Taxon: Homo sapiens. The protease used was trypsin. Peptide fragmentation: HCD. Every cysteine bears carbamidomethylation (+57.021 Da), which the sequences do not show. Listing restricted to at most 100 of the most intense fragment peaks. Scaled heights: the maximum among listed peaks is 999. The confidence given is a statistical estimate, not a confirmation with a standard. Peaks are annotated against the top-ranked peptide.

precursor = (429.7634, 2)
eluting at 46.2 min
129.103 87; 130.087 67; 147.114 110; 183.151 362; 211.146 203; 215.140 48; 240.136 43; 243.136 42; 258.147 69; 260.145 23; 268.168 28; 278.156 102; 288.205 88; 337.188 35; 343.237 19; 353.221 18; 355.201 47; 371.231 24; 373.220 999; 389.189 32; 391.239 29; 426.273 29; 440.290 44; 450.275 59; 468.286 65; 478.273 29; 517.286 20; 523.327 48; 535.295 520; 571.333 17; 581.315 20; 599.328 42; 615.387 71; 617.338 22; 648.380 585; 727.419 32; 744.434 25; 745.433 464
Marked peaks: 147.11 [y1 +K]; 278.16 [y2 +M]; 391.24 [y3 +L]; 478.27 [y4 +S]; 535.30 [y5 +G]; 648.38 [y6 +L]; 745.43 [y7 +P]; 373.22 [y7^2+]; 211.15 [b2 +LP]; 468.29 [b5 +LGS]; 129.10 [y1-18]; 130.09 [y1-17]; 260.15 [y2-18]; 517.29 [y5-18]; 727.42 [y7-18]; 450.28 [b5-18]; 183.15 [a2]; 440.29 [a5]; 240.14 [internal LGS-18]; 258.15 [internal LGS]; 268.17 [internal PLG]; 355.20 [internal PLGS]; 371.23 [internal LGSL]; 389.19 [internal GSLM]; 599.33 [internal PLGSLM]
Top hit: LPLGSLMK
Est. probability: 99%
Modifications: none | Elemental formula: C39H71N9O10S | Calculated monoisotopic mass: 857.5045 Da | Error: +9.1 ppm | Matched intensity: 89% | Cleavages seen: 7 of 7